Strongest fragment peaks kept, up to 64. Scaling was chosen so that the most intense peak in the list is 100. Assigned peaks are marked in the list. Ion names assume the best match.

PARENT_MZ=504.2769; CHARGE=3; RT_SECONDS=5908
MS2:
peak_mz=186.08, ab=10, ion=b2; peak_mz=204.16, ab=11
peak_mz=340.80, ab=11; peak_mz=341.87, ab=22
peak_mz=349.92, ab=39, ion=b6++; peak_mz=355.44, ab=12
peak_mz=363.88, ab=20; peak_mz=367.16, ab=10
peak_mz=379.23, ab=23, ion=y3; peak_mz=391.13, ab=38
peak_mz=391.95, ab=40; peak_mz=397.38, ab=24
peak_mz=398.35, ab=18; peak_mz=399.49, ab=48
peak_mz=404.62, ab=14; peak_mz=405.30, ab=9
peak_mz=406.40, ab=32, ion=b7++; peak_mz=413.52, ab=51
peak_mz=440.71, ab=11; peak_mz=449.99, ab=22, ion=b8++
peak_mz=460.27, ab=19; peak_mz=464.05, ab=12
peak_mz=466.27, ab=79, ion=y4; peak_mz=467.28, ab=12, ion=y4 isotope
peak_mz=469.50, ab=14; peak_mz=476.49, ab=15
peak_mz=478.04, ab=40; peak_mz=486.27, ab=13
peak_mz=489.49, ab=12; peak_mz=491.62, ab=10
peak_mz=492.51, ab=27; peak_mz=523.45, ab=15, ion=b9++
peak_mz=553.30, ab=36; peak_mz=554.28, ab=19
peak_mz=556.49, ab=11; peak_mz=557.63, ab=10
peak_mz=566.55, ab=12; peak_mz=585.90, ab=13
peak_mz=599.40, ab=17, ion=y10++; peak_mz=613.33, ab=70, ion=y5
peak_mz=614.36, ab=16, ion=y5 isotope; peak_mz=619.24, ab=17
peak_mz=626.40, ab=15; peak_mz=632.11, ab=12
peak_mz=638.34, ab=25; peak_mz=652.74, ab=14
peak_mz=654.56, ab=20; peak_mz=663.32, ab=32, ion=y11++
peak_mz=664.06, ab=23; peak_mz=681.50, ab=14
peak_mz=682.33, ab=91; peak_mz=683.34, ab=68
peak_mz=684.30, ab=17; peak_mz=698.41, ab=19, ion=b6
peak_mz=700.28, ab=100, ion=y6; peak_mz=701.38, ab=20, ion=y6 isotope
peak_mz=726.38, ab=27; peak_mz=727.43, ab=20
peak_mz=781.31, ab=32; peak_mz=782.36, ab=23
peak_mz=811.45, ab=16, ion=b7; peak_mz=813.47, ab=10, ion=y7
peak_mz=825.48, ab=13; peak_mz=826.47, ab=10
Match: GKKPWTLSFSFGR
Estimated probability: 99%
Also possible: none found
Mods: none | Molecular formula: C72H107N19O17 | Calculated mass: 1509.8092 Da | Precursor mass error: -0.2 ppm | Backbone bonds with an ion: 7 of 12 | Order taken from the database: G1-K2, P4-T6, F11-R13

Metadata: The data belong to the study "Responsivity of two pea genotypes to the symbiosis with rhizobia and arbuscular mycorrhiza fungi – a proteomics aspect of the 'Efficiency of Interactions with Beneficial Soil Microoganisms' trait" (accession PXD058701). Sample species: Lathyrus oleraceus. The enzyme used for digestion was trypsin. Recorded with CID fragmentation (instrument: LTQ Orbitrap). Fragment m/z values are accurate only to about 0.5.